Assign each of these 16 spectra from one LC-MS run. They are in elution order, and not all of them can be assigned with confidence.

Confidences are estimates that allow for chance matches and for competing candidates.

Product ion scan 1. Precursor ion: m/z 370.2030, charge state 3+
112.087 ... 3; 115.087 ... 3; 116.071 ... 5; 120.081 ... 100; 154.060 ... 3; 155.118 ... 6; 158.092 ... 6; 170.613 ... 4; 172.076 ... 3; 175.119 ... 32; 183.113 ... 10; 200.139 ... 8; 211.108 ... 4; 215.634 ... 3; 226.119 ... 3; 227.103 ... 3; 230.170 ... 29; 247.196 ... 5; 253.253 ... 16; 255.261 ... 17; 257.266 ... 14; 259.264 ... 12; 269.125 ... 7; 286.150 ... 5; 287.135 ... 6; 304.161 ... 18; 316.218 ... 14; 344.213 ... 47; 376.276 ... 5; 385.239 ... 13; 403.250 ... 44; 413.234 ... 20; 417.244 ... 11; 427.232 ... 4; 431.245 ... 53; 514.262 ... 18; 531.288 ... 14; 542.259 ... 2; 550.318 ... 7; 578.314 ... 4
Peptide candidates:
1. [+229.1629]-NSFNLER | uncertain
2. [+229.1629]-NSFNIER | uncertain
The I/L forms fit the peaks equally well.
What each peak is (first sequence):
imm(R-NH3): 112.09
imm(F): 120.08
y1-NH3: 158.09
y1: 175.12
whole tag: 230.17
y2-H2O: 286.15
y2-NH3: 287.14
y2: 304.16
a1: 316.22
b1: 344.21
a2: 403.25
b2-H2O: 413.23
y3: 417.24
b2: 431.25
y4-NH3: 514.26
y4: 531.29
a3: 550.32
b3: 578.31

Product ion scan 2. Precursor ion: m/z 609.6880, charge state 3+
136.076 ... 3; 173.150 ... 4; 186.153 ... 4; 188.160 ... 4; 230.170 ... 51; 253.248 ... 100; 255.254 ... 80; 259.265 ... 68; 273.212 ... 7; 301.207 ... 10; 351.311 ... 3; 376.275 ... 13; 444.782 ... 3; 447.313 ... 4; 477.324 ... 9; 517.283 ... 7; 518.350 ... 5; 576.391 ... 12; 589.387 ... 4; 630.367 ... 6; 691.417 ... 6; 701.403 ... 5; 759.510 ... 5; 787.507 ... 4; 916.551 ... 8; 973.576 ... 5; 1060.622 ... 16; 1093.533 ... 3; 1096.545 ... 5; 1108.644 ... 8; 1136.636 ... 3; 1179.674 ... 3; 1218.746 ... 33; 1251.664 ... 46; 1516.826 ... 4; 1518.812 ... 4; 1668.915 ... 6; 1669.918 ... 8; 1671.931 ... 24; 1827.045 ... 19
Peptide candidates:
1. [+229.1629]-AK[+229.1629]EEGYDVTK[+229.1629] | secure
What each peak is:
imm(Y): 136.08
whole tag: 230.17
a1: 273.21
b1: 301.21
y1: 376.28
y2: 477.32
y3: 576.39
y4: 691.42
a3: 759.51
b3: 787.51
b4: 916.55
b5: 973.58
a6: 1108.64
b6: 1136.64
b7: 1251.66
precursor: 1827.05

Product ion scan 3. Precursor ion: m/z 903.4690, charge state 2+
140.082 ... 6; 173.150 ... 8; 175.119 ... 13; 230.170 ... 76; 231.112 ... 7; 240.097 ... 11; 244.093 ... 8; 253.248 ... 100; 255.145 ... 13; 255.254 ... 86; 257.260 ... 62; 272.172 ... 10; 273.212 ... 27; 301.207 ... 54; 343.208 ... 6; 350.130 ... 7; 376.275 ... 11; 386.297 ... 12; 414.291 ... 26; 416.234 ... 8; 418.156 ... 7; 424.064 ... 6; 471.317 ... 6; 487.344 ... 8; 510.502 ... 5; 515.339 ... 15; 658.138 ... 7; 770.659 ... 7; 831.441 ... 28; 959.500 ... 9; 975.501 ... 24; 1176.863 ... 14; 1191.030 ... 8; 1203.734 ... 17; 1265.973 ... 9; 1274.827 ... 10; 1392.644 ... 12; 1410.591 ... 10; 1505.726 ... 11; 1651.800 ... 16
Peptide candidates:
1. [+229.1629]-AITSNDQQQFTAPR | secure
What each peak is:
y1: 175.12
whole tag: 230.17
y2-NH3: 255.15
y2: 272.17
a1: 273.21
b1: 301.21
y3: 343.21
a2: 386.30
b2: 414.29
TSND internal: 418.16
a3: 487.34
b3: 515.34
b6: 831.44
b7: 959.50
y8: 975.50
y12: 1392.64
y13: 1505.73

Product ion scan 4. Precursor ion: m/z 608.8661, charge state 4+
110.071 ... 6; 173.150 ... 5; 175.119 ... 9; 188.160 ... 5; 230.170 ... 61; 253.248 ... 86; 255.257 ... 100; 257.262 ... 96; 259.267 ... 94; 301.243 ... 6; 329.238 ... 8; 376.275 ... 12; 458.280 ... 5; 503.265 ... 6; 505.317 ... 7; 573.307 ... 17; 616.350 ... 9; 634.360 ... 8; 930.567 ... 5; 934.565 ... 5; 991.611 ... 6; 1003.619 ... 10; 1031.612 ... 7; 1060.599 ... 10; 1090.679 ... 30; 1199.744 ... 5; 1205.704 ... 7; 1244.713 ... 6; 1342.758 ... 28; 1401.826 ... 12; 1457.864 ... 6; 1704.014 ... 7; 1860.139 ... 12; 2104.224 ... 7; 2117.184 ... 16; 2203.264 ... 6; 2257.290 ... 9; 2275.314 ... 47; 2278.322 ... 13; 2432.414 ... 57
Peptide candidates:
1. [+229.1629]-VEDK[+229.1629]TPVDVK[+229.1629]EEK[+229.1629] | secure
What each peak is:
whole tag: 230.17
a1: 301.24
b1: 329.24
y1: 376.28
b2: 458.28
y2: 505.32
b3: 573.31
y3-H2O: 616.35
y3: 634.36
b4: 930.57
y4: 991.61
a5: 1003.62
b5: 1031.61
y5: 1090.68
y6: 1205.70
b8: 1342.76
y8: 1401.83
y10: 1860.14
y12: 2104.22

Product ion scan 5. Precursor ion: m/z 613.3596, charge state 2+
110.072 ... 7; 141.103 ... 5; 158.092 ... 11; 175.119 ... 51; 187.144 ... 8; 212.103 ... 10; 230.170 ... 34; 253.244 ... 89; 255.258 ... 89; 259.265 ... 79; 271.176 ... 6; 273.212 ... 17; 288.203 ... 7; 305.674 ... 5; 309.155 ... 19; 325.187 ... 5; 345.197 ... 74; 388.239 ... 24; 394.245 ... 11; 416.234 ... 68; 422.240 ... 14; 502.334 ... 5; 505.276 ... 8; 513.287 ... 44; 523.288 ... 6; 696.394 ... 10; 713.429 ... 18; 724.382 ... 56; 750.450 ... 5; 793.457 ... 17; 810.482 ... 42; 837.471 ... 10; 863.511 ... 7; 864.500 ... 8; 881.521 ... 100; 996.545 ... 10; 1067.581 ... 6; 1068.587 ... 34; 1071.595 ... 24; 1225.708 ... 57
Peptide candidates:
1. [+229.1629]-DAPPNLTLR | secure
What each peak is:
y1-NH3: 158.09
y1: 175.12
PN internal: 212.10
whole tag: 230.17
y2-NH3: 271.18
y2: 288.20
PPN internal: 309.16
PNL internal: 325.19
b1: 345.20
a2: 388.24
b2: 416.23
PPNL internal: 422.24
y4: 502.33
b3: 513.29
PPNLT internal: 523.29
y6: 713.43
b5: 724.38
y7-NH3: 793.46
y7: 810.48
b6: 837.47
y8-H2O: 863.51
y8-NH3: 864.50
y8: 881.52
precursor: 1225.71

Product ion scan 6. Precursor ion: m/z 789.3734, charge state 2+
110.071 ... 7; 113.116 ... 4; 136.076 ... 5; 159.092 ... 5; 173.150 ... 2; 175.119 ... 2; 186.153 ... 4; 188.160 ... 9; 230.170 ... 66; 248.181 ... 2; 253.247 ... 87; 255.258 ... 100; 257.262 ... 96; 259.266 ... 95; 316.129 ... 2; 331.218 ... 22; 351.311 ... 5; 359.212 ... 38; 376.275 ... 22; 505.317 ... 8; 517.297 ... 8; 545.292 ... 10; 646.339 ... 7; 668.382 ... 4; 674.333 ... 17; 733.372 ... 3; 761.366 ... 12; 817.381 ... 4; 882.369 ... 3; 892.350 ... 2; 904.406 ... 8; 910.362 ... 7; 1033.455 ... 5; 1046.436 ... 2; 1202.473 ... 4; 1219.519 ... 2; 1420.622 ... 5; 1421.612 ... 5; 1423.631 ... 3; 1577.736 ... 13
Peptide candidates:
1. [+229.1629]-EWESC[+45.9877]YEK[+229.1629] | probable
What each peak is:
imm(Y): 136.08
imm(W): 159.09
whole tag: 230.17
a1: 331.22
b1: 359.21
y1: 376.28
y2: 505.32
a2: 517.30
b2: 545.29
a3: 646.34
y3: 668.38
b3: 674.33
a4: 733.37
b4: 761.37
y4: 817.38
a5: 882.37
b5-H2O: 892.35
y5: 904.41
b5: 910.36
y6: 1033.46
b7: 1202.47
y7: 1219.52
precursor: 1577.74

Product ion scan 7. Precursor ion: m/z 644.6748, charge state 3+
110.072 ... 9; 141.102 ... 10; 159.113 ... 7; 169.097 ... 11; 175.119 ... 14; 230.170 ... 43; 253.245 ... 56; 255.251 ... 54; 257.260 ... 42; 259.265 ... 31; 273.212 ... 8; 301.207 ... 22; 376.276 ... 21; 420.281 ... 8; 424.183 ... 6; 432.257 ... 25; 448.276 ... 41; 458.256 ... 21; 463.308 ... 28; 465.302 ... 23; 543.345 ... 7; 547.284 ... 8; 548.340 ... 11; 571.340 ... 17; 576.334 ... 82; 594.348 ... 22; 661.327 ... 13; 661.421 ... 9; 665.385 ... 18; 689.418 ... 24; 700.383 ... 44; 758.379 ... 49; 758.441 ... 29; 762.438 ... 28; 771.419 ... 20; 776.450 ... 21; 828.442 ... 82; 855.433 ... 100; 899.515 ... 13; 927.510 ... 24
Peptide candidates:
1. [+229.1629]-AFQLSVSDPPNDTVGR | secure
What each peak is:
y1: 175.12
whole tag: 230.17
a1: 273.21
b1: 301.21
a2: 420.28
DPPN internal: 424.18
y4: 432.26
b2: 448.28
y5: 547.28
a3: 548.34
b3: 576.33
y6: 661.33
a4: 661.42
b4: 689.42
y7: 758.38
b5-H2O: 758.44
b5: 776.45
y8: 855.43
Likely interfering peptide: [+229.1629]-NNLEAGVIEPAMSK[+229.1629], 3+, precursor 644.36. Ions: y1 376.28, b2 458.26, y2 463.31, b3 571.34, y3 594.35, y4 665.39, b4 700.38, y5 762.44, b5 771.42, b6 828.44, b7 927.51

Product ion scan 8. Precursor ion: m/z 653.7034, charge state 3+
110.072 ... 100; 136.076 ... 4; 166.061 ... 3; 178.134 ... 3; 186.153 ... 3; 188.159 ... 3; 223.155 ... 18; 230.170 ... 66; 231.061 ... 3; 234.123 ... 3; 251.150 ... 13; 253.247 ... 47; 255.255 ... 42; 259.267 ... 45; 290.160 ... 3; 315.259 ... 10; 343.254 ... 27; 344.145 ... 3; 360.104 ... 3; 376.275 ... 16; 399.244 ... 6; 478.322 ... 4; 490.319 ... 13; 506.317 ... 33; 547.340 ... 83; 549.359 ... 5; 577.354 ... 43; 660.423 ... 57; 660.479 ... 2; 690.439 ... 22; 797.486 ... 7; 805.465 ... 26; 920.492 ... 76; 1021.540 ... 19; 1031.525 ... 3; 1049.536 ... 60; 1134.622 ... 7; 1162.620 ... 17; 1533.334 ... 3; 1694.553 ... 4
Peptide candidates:
1. [+229.1629]-LYALDDELHLGNK[+229.1629] | secure
What each peak is:
imm(H): 110.07
imm(Y): 136.08
LH-CO internal: 223.16
whole tag: 230.17
DD internal: 231.06
LH internal: 251.15
a1: 315.26
b1: 343.25
LDD internal: 344.15
DDE internal: 360.10
y1: 376.28
y5 2+: 399.24
a2: 478.32
y2: 490.32
b2: 506.32
y3: 547.34
a3: 549.36
b3: 577.35
y4: 660.42
b4: 690.44
y5: 797.49
b5: 805.47
b6: 920.49
a7: 1021.54
b7-H2O: 1031.53
b7: 1049.54
a8: 1134.62
b8: 1162.62

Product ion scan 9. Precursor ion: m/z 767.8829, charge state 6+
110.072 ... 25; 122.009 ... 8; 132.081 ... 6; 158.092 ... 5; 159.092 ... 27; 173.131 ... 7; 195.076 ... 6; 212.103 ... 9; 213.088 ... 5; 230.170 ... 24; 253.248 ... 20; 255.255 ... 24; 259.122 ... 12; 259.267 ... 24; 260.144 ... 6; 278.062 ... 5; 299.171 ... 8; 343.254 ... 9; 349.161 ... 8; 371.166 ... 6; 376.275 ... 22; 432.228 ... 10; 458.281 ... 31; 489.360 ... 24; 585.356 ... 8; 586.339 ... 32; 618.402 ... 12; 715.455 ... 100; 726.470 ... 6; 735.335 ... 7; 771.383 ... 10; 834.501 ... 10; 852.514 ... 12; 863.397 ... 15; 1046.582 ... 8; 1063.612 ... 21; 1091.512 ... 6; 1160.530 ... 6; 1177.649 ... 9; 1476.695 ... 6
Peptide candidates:
1. [+229.1629]-LNQC[+45.9877]QLDSINALEPDHRVESEAGLTETWNPNHPELK[+229.1629] | probable
What each peak is:
imm(H): 110.07
imm(W): 159.09
NP internal: 212.10
PD internal: 213.09
whole tag: 230.17
QC[+45.9877] internal: 278.06
INA internal: 299.17
b1: 343.25
PNH internal: 349.16
y1: 376.28
y2: 489.36
b3: 585.36
y3: 618.40
y4: 715.46
y5-H2O: 834.50
y5: 852.51
y7-NH3: 1046.58
y7: 1063.61
b8-NH3: 1160.53
y8: 1177.65

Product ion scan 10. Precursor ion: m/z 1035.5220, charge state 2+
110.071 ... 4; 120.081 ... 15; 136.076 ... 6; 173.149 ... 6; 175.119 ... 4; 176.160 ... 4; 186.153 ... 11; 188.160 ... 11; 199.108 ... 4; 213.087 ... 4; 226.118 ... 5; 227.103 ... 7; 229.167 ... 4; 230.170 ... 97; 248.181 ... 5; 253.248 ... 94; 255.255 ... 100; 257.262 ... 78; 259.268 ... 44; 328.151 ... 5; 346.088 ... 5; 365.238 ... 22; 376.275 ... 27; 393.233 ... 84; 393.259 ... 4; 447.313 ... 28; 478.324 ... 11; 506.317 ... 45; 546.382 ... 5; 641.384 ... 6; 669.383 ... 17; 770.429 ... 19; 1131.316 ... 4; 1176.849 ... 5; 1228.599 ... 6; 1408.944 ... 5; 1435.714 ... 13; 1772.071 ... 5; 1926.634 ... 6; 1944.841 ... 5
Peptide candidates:
1. [+229.1629]-YIYTIDDDC[+45.9877]FVAK[+229.1629] | probable
What each peak is:
imm(F): 120.08
imm(Y): 136.08
whole tag: 230.17
DDD internal: 346.09
a1: 365.24
y1: 376.28
b1: 393.23
y2: 447.31
a2: 478.32
b2: 506.32
y3: 546.38
a3: 641.38
b3: 669.38
b4: 770.43
b8: 1228.60

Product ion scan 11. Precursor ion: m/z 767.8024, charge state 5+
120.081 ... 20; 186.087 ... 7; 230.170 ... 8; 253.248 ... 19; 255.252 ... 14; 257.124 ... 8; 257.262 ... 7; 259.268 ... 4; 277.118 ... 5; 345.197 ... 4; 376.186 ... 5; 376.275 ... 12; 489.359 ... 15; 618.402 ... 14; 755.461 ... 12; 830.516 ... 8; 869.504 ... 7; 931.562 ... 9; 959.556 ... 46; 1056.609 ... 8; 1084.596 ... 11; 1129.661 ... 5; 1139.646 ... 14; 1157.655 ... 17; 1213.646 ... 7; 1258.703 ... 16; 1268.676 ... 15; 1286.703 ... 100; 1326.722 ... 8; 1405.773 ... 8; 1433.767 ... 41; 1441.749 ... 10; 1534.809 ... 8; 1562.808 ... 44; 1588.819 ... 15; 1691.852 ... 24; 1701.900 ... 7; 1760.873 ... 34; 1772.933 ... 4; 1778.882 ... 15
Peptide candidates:
1. [+229.1629]-DK[+229.1629]GAEPTEFEESVGQALFDLENTNHELK[+229.1629] | secure
What each peak is:
imm(F): 120.08
GQ internal: 186.09
whole tag: 230.17
GQA internal: 257.12
EF internal: 277.12
b1: 345.20
LFD internal: 376.19
y1: 376.28
y2: 489.36
y3: 618.40
y4: 755.46
b4: 830.52
y5: 869.50
a5: 931.56
b5: 959.56
b6: 1056.61
y7: 1084.60
a7: 1129.66
b7-H2O: 1139.65
b7: 1157.66
y8: 1213.65
a8: 1258.70
b8: 1286.70
y9: 1326.72
a9: 1405.77
b9: 1433.77
y10: 1441.75
a10: 1534.81
b10: 1562.81
y11: 1588.82
b11: 1691.85
y12: 1701.90
b12-H2O: 1760.87
y13: 1772.93
b12: 1778.88

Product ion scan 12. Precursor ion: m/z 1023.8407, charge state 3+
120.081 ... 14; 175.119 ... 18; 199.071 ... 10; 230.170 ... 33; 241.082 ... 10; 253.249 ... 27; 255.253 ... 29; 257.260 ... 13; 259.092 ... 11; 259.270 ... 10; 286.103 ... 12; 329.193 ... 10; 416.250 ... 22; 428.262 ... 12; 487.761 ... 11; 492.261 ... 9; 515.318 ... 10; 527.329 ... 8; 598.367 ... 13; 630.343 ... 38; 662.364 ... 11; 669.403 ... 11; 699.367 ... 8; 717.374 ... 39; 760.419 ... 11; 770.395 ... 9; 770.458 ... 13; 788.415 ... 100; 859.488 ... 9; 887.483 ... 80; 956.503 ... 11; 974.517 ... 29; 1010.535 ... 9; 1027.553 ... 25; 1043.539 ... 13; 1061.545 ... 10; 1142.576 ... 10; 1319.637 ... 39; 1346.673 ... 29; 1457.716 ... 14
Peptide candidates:
1. [+229.1629]-WVDSAVSSEELVQGFDQETAAVVM[+15.9949]AR | probable
What each peak is:
imm(F): 120.08
y1: 175.12
whole tag: 230.17
EE-H2O internal: 241.08
EE internal: 259.09
y3-CH4SO: 329.19
b1: 416.25
y4-CH4SO: 428.26
y4: 492.26
b2: 515.32
y5-CH4SO: 527.33
y6-CH4SO: 598.37
b3: 630.34
y6: 662.36
y7-CH4SO: 669.40
b4-H2O: 699.37
b4: 717.37
a5: 760.42
b5-H2O: 770.40
y8-CH4SO: 770.46
b5: 788.42
a6: 859.49
b6: 887.48
b7-H2O: 956.50
b7: 974.52
y10-CH4SO: 1027.55
b8-H2O: 1043.54
b8: 1061.55
y11-CH4SO: 1142.58
b10: 1319.64
y13-CH4SO: 1346.67

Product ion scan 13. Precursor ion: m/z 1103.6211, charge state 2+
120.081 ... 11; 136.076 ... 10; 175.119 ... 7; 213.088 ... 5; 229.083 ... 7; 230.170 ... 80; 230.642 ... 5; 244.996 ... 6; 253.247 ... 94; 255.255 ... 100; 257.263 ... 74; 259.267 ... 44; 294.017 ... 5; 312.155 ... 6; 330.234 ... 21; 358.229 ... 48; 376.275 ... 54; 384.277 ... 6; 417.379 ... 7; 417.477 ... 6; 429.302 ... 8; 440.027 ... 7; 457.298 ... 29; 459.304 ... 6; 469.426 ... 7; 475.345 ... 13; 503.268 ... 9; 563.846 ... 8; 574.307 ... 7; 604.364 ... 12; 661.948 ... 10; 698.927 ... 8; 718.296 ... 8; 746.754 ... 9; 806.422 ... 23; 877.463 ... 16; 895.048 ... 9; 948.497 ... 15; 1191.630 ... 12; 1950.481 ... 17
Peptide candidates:
1. [+229.1629]-QVFSDAAIELADELVK[+229.1629] | secure
What each peak is:
imm(F): 120.08
whole tag: 230.17
a1: 330.23
b1: 358.23
y1: 376.28
a2: 429.30
b2: 457.30
y2: 475.35
b3: 604.36
b5: 806.42
b6: 877.46
b7: 948.50

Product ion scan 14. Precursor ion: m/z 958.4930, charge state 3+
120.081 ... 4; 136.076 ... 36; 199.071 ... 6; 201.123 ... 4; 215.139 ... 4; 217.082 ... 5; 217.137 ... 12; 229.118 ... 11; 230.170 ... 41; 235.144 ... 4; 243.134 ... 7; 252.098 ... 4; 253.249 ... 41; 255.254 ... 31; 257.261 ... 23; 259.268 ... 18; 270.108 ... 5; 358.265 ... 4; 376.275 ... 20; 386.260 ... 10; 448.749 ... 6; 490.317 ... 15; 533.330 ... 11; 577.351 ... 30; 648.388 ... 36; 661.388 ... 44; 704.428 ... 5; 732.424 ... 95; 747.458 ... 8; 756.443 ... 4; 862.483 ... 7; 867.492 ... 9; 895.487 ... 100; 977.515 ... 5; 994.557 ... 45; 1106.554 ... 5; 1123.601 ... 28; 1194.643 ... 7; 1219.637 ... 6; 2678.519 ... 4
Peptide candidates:
1. [+229.1629]-GVFQAYVEASEIMLEDDVASNK[+229.1629] | secure
What each peak is:
imm(F): 120.08
imm(Y): 136.08
SE-H2O internal: 199.07
VE-CO internal: 201.12
EI-CO internal: 215.14
SE internal: 217.08
VE internal: 229.12
whole tag: 230.17
EI internal: 243.13
a2: 358.27
y1: 376.28
b2: 386.26
y2: 490.32
b3: 533.33
y3: 577.35
y4: 648.39
b4: 661.39
a5: 704.43
b5: 732.42
y5: 747.46
y6: 862.48
a6: 867.49
b6: 895.49
y7: 977.52
b7: 994.56
y8: 1106.55
b8: 1123.60
b9: 1194.64
y9: 1219.64

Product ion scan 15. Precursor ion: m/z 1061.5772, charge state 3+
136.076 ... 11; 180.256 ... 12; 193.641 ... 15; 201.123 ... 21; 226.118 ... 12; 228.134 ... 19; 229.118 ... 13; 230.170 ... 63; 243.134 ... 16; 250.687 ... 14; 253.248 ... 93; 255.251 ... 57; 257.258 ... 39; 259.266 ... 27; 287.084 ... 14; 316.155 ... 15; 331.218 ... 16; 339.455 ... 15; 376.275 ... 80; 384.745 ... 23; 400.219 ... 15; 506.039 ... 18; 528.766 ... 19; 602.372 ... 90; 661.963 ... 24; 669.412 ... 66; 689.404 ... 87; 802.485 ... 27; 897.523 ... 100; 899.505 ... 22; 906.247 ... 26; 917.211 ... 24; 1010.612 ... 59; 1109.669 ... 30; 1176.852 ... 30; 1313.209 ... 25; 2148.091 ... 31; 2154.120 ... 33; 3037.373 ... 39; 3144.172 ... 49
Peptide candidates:
1. [+229.1629]-TPQLVELVDDSQDIEELLNLSPEK[+229.1629] | probable
What each peak is:
LS internal: 201.12
PQ internal: 226.12
LN internal: 228.13
VE internal: 229.12
whole tag: 230.17
EL internal: 243.13
b1: 331.22
y1: 376.28
y3: 602.37
b4: 669.41
y4: 689.40
y5: 802.49
b6: 897.52
y6-NH3: 899.51
b7: 1010.61
b8: 1109.67
b17: 2154.12

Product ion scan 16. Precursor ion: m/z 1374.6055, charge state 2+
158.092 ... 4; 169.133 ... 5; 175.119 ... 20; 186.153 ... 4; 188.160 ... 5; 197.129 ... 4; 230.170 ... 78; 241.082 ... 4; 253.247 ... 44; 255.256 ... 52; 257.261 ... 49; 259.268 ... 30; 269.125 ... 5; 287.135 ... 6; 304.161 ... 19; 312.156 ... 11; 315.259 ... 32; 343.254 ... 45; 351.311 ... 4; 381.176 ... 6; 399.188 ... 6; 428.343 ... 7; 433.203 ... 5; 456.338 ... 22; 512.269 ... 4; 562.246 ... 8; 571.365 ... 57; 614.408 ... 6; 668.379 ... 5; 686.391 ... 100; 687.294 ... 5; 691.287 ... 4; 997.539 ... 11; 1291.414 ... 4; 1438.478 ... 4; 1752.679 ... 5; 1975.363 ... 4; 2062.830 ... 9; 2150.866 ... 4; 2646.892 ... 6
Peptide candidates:
1. [+229.1629]-LLDDPVDSIIFGC[+45.9877]SSC[+45.9877]AEEEER | probable
What each peak is:
y1-NH3: 158.09
PV-CO internal: 169.13
y1: 175.12
PV internal: 197.13
whole tag: 230.17
y2-NH3: 287.14
y2: 304.16
DPV internal: 312.16
a1: 315.26
b1: 343.25
PVDS internal: 399.19
a2: 428.34
y3: 433.20
b2: 456.34
PVDSI internal: 512.27
y4: 562.25
b3: 571.37
b4-H2O: 668.38
b4: 686.39
y5: 691.29
b7: 997.54
y11: 1291.41
y12: 1438.48
y18: 2062.83

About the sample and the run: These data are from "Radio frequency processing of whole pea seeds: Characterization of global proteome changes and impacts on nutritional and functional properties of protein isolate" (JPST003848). The sample material stems from Lathyrus oleraceus subsp. oleraceus. Protease: trypsin. The instrument used was Q Exactive.